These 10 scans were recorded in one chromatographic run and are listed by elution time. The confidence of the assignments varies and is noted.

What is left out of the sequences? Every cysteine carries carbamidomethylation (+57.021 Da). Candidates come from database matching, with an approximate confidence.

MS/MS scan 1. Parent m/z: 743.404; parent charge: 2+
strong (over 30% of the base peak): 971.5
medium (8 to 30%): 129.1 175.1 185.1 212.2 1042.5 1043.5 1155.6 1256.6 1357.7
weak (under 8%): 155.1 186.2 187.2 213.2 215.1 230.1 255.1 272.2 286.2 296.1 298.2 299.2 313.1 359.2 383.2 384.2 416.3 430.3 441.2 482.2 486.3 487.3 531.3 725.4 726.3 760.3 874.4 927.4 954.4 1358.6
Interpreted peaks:
175.1  y1 +R
272.2  y2 +P
359.2  y3 +S
430.3  y4 +A
531.3  y5 +T
760.3  y7 +TQ
874.4  y8 +N
971.5  y9 +P
486.3  y9++
1042.5  y10 +A
1155.6  y11 +L
1256.6  y12 +T
1357.7  y13 +T
230.1  b2 +KT
255.1  y2-NH3
954.4  y9-NH3
212.2  b2-H2O
313.1  b3-H2O
416.3  a4
487.3  a5
927.4  a9
1043.5  y10 isotope
1358.6  y13 isotope
Top candidate: KTTLAPNTQTASPR - 99%
Molecular formula: C62H108N20O22
Matched intensity: 74%
Backbone bonds with an ion: 12 of 13
Measured neutral mass: 1484.793 Da
Order not fixed by the main ion series: T8-Q9

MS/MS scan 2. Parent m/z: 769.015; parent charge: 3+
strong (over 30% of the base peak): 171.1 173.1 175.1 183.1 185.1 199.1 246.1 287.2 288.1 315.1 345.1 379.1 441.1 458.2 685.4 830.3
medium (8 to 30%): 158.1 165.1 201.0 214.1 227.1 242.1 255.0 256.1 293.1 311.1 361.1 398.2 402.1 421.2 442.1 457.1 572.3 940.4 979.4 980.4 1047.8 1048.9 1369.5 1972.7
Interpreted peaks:
175.1  y1 +R
361.1  y3 +GE
458.2  y4 +P
572.3  y5 +N
685.4  y6 +L
421.2  y7++ +R
830.3  y14++
1047.8  y18++
158.1  y1-NH3
441.1  y4-NH3
457.1  y12-H2O+++
183.1  a2
Top candidate: LPGCSMCLAMNNDRLNPGER - 90%
Molecular formula: C91H153N31O31S4
Matched intensity: 35%
Backbone bonds with an ion: 8 of 19
Measured neutral mass: 2304.023 Da
Order not fixed by the main ion series: L1-P2, G3-M6, C7-D13, G18-E19

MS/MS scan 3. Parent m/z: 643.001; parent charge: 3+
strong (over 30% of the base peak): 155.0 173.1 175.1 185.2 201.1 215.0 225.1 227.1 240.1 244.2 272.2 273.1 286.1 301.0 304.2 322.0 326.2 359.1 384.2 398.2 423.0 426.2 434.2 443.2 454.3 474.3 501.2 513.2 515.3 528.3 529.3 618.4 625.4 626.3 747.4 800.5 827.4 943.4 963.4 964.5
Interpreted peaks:
175.1  y1 +R
359.1  y3 +LA
827.4  y8
272.2  b3 +GVD
474.3  b5 +TT
244.2  a3
Top candidate: GVDTTDAAANAIPAAQTLAR - 90%
Molecular formula: C80H135N25O30
Matched intensity: 20%
Backbone bonds with an ion: 5 of 19
Measured neutral mass: 1925.981 Da
Order not fixed by the main ion series: G1-D3, D6-I12, P13-T17, L18-A19

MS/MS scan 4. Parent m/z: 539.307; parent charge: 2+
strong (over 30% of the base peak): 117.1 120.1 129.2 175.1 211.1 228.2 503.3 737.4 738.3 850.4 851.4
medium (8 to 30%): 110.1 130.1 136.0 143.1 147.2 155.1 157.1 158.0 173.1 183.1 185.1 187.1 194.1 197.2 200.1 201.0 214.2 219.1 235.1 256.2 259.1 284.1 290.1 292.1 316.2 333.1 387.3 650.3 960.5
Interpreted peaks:
175.1  y1 +R
333.1  y3 +GT
503.3  y5 +GI
650.3  y6 +F
737.4  y7 +S
850.4  y8 +L
228.2  b2 +VQ
157.1  y1-H2O
158.0  y1-NH3
259.1  y2-NH3
316.2  y3-NH3
960.5  y9-H2O
211.1  b2-NH3
200.1  a2
120.1  imm(F)
738.3  y7 isotope
851.4  y8 isotope
Top candidate: VQLSFGIGTR - 99%
Molecular formula: C48H80N14O14
Matched intensity: 61%
Backbone bonds with an ion: 6 of 9
Measured neutral mass: 1076.599 Da
Order not fixed by the main ion series: V1-Q2, G6-I7, G8-T9

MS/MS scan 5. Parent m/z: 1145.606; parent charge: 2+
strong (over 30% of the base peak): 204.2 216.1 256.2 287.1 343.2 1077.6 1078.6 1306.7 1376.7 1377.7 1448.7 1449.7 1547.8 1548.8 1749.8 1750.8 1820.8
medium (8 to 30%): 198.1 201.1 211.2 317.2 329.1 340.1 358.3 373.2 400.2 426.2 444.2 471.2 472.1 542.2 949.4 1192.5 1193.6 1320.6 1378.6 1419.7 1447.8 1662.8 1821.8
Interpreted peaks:
204.2  y2 +GK
317.2  y3 +L
1077.6  y9
1192.5  y10 +D
1376.7  y12 +AL
1447.8  y13 +A
256.2  b3 +AAI
343.2  b4 +S
471.2  b5 +Q
542.2  b6 +A
Top candidate: AAISQASDVAALDNVRVEYLGK - 90%
Molecular formula: C99H164N28O34
Matched intensity: 23%
Backbone bonds with an ion: 10 of 21
Measured neutral mass: 2289.197 Da
Order not fixed by the main ion series: A1-I3, S7-V9, A11-L12, N14-Y19, G21-K22

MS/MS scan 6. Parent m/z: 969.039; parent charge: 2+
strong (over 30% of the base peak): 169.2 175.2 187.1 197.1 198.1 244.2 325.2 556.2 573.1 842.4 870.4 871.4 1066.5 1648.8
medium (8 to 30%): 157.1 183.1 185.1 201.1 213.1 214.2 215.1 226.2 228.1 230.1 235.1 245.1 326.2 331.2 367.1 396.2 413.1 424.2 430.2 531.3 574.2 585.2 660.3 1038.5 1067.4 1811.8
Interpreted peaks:
244.2  y2 +PK
331.2  y3 +S
531.3  y5 +EA
573.1  b5
660.3  b6 +S
870.4  b8 +PL
1066.5  b10 +PV
226.2  y2-H2O
556.2  b5-NH3
230.1  a2
430.2  a4
842.4  a8
1038.5  a10
574.2  b5 isotope
Top candidate: RTSLDSPLPVQVLEASPK - 90%
Molecular formula: C85H145N23O28
Matched intensity: 44%
Backbone bonds with an ion: 7 of 17
Measured neutral mass: 1936.063 Da
Order not fixed by the main ion series: R1-D5, P7-L8, P9-V10, Q11-L13, E14-A15, P17-K18

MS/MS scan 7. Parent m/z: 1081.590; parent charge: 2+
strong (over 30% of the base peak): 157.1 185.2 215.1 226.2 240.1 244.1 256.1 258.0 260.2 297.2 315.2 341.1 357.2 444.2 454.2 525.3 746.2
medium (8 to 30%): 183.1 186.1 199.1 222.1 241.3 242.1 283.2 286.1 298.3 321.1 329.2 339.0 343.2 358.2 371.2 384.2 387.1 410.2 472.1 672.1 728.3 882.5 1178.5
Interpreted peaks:
260.2  y2 +LK
444.2  y4 +AL
258.0  b2 +EK
357.2  b3 +V
472.1  b4 +D
1178.5  b10
242.1  y2-H2O
240.1  b2-H2O
339.0  b3-H2O
454.2  b4-H2O
882.5  b8-H2O
329.2  a3
Top candidate: EKVDATKQYDINEAIALLK - 90%
Molecular formula: C96H160N24O32
Matched intensity: 37%
Backbone bonds with an ion: 6 of 18
Measured neutral mass: 2161.165 Da
Order not fixed by the main ion series: E1-K2, A5-D10, I11-I15, A16-L17, L18-K19

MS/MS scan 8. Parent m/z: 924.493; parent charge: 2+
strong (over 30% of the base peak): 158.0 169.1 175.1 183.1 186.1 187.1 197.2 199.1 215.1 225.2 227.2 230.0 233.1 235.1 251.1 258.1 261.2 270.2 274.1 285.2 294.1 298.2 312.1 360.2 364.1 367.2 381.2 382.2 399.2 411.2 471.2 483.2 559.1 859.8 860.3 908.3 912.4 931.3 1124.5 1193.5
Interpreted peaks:
175.1  y1 +R
908.3  y8
399.2  b3 +ELR
1124.5  b10
225.2  b2-H2O
381.2  b3-H2O
215.1  a2
Top candidate: ELREQANVALMFLTGR - 90%
Molecular formula: C80H134N24O24S
Matched intensity: 23%
Backbone bonds with an ion: 4 of 15
Measured neutral mass: 1846.971 Da
Order not fixed by the main ion series: E1-R3, E4-V8, A9-L10, M11-G15

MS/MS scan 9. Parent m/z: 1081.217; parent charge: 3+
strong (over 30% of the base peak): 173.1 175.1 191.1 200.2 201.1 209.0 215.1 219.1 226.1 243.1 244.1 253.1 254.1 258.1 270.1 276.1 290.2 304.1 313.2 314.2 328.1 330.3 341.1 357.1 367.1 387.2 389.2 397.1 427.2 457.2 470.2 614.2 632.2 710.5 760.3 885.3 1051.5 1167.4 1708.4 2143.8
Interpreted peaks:
276.1  y2 +EK
389.2  y3 +L
632.2  y5 +NE
760.3  y6 +K
219.1  b2 +FA
290.2  b3 +A
1167.4  b11
201.1  b2-H2O
191.1  a2
Top candidate: FAAENKNTYGALASLELAQQFVDKNELEK - 90%
Molecular formula: C144H225N37O48
Matched intensity: 26%
Backbone bonds with an ion: 7 of 28
Measured neutral mass: 3240.629 Da
Order not fixed by the main ion series: F1-A2, E4-A11, L12-D23, N25-E26, E28-K29

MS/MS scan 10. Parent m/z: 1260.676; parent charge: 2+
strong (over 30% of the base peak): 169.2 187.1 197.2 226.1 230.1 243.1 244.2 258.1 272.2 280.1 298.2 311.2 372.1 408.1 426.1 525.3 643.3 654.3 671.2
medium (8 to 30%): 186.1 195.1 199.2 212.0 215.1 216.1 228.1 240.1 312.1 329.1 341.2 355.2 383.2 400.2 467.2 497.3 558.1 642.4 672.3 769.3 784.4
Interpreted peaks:
244.2  y2 +PK
372.1  y3 +K
642.4  y6 +GVN
258.1  b2 +AW
654.3  b6
226.1  y2-H2O
355.2  y3-NH3
240.1  b2-H2O
230.1  a2
329.1  a3
525.3  a5
Top candidate: AWVPVTQVPNCWLLVDGVNKPK - 60%
Measured neutral mass: 2519.337 Da

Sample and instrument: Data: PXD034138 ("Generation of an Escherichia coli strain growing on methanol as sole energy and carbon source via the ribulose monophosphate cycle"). The sample under study is from Escherichia coli. Experimental condition: material: cells. Proteins were proteolysed with trypsin. The spectra were recorded on Orbitrap Fusion Lumos. Low-resolution MS/MS; allow 0.5 m/z on fragment masses.